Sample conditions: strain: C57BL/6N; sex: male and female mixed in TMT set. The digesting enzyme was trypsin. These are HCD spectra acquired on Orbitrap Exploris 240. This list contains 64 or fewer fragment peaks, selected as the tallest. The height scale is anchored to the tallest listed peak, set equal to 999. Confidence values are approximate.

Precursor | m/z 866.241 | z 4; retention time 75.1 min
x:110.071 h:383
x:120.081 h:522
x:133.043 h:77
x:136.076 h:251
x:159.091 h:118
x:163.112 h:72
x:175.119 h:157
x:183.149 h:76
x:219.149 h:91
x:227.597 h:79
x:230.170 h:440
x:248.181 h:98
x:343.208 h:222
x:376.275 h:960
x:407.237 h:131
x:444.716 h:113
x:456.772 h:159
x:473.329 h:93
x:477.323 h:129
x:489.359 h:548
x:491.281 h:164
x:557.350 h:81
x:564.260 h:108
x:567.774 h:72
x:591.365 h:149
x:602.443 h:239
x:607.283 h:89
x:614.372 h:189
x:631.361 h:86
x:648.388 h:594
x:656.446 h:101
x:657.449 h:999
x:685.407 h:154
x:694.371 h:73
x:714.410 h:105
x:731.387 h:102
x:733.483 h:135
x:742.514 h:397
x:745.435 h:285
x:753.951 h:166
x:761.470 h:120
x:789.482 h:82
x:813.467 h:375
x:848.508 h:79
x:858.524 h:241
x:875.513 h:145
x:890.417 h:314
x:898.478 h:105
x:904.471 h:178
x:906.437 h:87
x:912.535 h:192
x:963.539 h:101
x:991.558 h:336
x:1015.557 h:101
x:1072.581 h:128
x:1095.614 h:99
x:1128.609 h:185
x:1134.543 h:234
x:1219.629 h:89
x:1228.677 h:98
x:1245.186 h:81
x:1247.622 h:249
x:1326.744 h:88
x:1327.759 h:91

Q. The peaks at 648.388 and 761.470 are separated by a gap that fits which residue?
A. Delta = 113.082; match: leucine or isoleucine (L/I) (residue mass 113.084).

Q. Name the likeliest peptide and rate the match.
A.
1. [TMT6plex]-DVLGAQVSEVVPLPEHGVSVVFVNLGNTK[TMT6plex], confident, 99%

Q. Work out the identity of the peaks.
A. y1+ +K[TMT6plex] (376.275); y2+ +T (477.323); y3+ +N (591.365); y4+ +G (648.388); y5+ +L (761.470); y6+ +N (875.513); y16++ (963.539); b3+ +[TMT6plex]-DVL (557.350); b4+ +G (614.372); b5+ +A (685.407); b6+ +Q (813.467); b7+ +V (912.535); b9+ +SE (1128.609); b11+ +VV (1326.744); y4-NH3+ (631.361); PEHGVS internal (607.283); H immonium (110.071); F immonium (120.081); whole tag (230.170)